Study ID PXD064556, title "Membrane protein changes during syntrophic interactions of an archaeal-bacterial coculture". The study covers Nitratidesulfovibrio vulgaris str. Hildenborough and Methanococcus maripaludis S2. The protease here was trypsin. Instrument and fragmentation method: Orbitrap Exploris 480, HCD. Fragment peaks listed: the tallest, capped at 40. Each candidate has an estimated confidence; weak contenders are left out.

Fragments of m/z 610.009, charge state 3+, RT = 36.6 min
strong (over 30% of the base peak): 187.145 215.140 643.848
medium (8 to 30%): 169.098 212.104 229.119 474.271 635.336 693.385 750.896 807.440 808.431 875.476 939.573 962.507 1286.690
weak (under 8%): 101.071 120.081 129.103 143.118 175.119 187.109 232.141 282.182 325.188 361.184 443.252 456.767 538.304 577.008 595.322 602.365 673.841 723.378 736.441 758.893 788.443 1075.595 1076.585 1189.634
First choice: TLLDVPNLSSWKIEGR
Reliability: very strong, 99%
Alternatives: none found
Modified residues: none | Elemental formula: C82H134N22O25 | Intensity explained: 80% | Bonds covered: 14 of 15 | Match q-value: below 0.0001 | Species: Nitratidesulfovibrio vulgaris | Neutral mass: 1827.005 Da
Ion assignments:
- 643.848: y11²⁺
- 187.145: a2
- 215.140: b2
- 962.507: y8
- 1286.690: y11
- 693.385: y12²⁺
- 807.440: y14²⁺
- 212.104: int(PN)
- 635.336: y11-NH3²⁺
- 750.896: y13²⁺
- 875.476: y7
- 474.271: y4
- 229.119: int(LD)
- 232.141: y2
- 1189.634: y10
- 1075.595: y9
- 595.322: y10²⁺
- 602.365: y5
- 443.252: b4
- 361.184: y3
- 788.443: y6
- 325.188: int(PNL)
- 175.119: y1
- 538.304: y9²⁺